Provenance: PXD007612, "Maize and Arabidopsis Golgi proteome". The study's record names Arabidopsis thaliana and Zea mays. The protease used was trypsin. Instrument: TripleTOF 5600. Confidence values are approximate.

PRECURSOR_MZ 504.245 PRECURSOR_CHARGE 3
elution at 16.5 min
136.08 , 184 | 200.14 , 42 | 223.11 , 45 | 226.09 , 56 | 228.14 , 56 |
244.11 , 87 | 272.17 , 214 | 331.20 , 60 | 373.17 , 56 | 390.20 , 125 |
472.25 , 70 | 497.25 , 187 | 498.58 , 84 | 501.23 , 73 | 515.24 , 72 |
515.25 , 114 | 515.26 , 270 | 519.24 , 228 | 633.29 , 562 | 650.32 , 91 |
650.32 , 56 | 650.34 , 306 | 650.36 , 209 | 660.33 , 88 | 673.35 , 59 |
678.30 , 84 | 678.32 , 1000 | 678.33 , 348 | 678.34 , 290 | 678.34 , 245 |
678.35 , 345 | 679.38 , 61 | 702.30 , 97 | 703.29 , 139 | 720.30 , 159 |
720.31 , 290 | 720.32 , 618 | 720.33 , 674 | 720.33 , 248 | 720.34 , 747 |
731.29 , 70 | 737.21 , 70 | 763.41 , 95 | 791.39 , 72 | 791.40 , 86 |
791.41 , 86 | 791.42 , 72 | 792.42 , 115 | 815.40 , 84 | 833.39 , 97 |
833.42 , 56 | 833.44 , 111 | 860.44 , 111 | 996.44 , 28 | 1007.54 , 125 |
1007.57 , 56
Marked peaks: 390.20 -> y(3) | 519.24 -> y(4) | 633.29 -> y(5) | 720.32 -> y(6) | 833.39 -> y(7) | 996.44 -> y(8) | 720.34 -> y(12)++ | 228.14 -> b(2) | 515.26 -> b(5) | 678.32 -> b(6) | 791.40 -> b(7) | 373.17 -> y(3)-NH3 | 501.23 -> y(4)-H2O | 702.30 -> y(6)-H2O | 703.29 -> y(6)-NH3 | 815.40 -> y(7)-H2O | 497.25 -> b(5)-H2O | 660.33 -> b(6)-H2O | 860.44 -> b(8)-H2O | 650.32 -> a(6) | 763.41 -> a(7) | 498.58 -> precursor-NH3+++
Matches:
* AREASYLSNENEK	0.99
Mods: none; Formula: C62H99N19O25; Share of listed intensity explained: 49%; Backbone bonds with an ion: 8 of 12; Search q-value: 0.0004; Precursor neutral mass: 1509.713 Da